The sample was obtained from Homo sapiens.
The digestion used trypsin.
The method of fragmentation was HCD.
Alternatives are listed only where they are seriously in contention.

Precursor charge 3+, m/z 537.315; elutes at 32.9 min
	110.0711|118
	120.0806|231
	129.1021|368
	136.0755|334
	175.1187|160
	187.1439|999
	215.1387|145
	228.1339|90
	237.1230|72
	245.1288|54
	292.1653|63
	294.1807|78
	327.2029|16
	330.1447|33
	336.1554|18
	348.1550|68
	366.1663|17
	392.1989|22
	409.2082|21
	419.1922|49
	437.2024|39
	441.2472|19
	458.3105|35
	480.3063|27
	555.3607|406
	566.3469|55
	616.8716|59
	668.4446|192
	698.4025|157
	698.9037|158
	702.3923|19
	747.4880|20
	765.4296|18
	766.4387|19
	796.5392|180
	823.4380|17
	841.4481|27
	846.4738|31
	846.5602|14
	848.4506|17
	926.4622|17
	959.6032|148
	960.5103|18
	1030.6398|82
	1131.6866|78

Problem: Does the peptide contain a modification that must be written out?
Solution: None.

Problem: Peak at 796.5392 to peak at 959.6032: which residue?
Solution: The residue mass of tyrosine (Y) is 163.0633, which matches the gap of 163.0640.

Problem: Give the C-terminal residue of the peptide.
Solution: Arginine [R].

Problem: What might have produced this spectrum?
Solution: TIYTTAYKLPGILR - very strong, 99%

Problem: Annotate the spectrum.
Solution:
- 187.1439: a2
- 555.3607: y5
- 136.0755: imm(Y)
- 668.4446: y6
- 796.5392: y7
- 175.1187: y1
- 698.9037: y12++ iso1
- 698.4025: y12++
- 959.6032: y8
- 215.1387: b2
- 1030.6398: y9
- 1131.6866: y10
- 348.1550: internal-YTT-H2O
- 292.1653: internal-YK
- 616.8716: y11++
- 566.3469: y10++
- 437.2024: internal-YTTA
- 458.3105: y4
- 480.3063: y8++
- 336.1554: internal-TAY
- 366.1663: internal-YTT

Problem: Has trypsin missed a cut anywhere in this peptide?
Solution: 1 missed, following K8.

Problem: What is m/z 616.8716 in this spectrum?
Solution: Peak m/z 616.8716 -> y11++: the last 11 residues (TTAYKLPGILR), charge 2+.